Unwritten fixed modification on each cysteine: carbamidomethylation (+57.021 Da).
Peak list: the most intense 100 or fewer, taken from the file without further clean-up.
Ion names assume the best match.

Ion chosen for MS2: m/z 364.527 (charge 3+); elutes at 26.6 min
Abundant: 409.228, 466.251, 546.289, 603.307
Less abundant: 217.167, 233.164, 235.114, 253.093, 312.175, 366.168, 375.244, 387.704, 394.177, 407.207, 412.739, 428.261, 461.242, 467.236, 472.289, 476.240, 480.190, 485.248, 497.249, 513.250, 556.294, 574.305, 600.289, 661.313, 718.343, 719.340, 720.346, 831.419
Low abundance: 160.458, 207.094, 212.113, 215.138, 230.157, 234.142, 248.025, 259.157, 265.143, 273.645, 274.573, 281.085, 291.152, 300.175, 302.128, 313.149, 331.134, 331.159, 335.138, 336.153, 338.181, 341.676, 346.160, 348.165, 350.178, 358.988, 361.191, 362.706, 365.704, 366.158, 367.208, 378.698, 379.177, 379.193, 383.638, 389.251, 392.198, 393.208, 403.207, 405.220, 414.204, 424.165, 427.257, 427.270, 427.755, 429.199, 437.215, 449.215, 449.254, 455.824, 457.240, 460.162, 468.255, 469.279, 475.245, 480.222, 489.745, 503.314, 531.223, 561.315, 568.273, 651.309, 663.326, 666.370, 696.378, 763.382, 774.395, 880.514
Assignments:
661.313  y5
331.159  y5^2
774.395  y6 +L
387.704  y6^2
461.242  y7^2 +F
603.307  b6
378.698  y6-H2O^2
379.193  y6-NH3^2
300.175  b3-H2O
546.289  precursor^2
Interpretation: GIFLGDQWR (confidence 75%)
Observed mass: 1090.559 Da

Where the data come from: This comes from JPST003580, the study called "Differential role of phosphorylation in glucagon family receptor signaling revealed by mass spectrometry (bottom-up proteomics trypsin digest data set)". The sample was prepared from Homo sapiens. Conditions of this sample: strain: FreeStyle 293-F; material: cells; treatment: biotinylated GCGR agonist; dose: 1 µM; time: 10 min. Enzyme used for proteolysis: trypsin.